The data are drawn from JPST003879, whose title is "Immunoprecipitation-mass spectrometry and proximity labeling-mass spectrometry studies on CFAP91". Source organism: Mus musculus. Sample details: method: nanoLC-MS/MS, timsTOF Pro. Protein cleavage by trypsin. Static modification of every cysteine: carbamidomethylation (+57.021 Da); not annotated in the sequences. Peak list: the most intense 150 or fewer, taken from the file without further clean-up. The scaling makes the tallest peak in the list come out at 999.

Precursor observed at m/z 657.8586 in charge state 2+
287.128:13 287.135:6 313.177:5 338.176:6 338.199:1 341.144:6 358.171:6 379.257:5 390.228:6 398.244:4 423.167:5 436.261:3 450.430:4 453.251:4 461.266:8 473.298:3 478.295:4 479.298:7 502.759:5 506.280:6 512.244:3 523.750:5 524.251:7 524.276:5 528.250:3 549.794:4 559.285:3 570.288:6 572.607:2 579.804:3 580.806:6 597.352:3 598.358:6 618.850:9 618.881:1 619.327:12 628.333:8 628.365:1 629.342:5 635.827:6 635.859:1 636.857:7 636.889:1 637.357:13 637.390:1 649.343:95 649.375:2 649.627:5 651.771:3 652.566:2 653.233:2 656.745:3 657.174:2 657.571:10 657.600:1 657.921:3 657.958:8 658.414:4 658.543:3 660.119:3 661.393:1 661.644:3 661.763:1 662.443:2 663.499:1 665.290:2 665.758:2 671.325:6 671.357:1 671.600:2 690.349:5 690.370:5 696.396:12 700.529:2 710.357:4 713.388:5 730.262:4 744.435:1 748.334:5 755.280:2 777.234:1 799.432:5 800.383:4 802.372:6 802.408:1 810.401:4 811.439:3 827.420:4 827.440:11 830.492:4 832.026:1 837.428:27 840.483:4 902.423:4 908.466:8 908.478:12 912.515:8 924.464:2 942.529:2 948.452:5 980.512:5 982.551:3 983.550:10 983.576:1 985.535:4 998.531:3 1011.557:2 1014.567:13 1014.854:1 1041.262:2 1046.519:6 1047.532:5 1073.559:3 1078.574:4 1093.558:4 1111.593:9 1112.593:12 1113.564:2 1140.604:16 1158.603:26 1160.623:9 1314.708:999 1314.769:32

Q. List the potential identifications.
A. RIHAFAMLAER
Assignment confidence: almost certain

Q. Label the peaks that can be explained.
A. {"287.14": "y2-17", "358.17": "y3-17", "379.26": "a3", "390.23": "b3-17", "461.27": "b4-17", "478.30": "b4", "506.28": "b9^2+", "579.80": "y10^2+", "619.33": "y5", "649.34": "precursor-17^2+", "690.37": "y6", "696.40": "b6", "810.40": "b7-17", "827.44": "b7", "837.43": "y7", "908.48": "y8", "1011.56": "b9", "1140.60": "b10", "1158.60": "y10", "1314.71": "precursor"}

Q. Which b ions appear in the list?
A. b4, b6, b7, b9 and b10.

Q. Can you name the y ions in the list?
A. y5, y6, y7, y8 and y10.

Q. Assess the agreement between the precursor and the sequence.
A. The deviation from the calculated m/z of 657.8586 is 0.0 ppm.

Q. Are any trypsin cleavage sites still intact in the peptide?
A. Yes, 1: after R1.